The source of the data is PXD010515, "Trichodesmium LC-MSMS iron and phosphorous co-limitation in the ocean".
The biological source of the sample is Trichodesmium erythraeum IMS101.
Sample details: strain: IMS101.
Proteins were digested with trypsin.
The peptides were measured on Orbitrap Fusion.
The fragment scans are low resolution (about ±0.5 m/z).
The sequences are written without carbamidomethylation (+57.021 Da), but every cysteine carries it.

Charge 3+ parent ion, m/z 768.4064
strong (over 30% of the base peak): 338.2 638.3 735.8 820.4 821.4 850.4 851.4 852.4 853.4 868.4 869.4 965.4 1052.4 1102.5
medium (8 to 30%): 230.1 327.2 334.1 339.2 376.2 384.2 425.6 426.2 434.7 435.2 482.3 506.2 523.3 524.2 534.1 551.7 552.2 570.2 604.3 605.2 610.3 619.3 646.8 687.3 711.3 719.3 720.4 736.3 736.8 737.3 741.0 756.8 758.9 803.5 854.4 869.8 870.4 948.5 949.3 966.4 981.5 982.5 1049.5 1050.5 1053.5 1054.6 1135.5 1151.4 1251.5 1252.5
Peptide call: RGIPVDETLATTTQTDVETKK, 99%
Modifications: none
Formula: C97H167N27O37
Calculated monoisotopic mass: 2302.2016 Da
Backbone bonds with an ion: 12 of 20
Neutral mass: 2302.197 Da
Explained peaks: [(327.2, "b3"), (376.2, "y3"), (384.2, "b7(2+) or y10(3+)"), (434.7, "b8(2+)"), (523.3, "b5"), (604.3, "y5"), (638.3, "b6"), (719.3, "y6"), (820.4, "y7"), (850.4, "b16(2+) or b8-H2O"), (868.4, "b8"), (948.5, "y8"), (981.5, "b9"), (982.5, "b9 isotope"), (1049.5, "y9"), (1052.4, "b10"), (1053.5, "b10 isotope"), (1251.5, "y11")]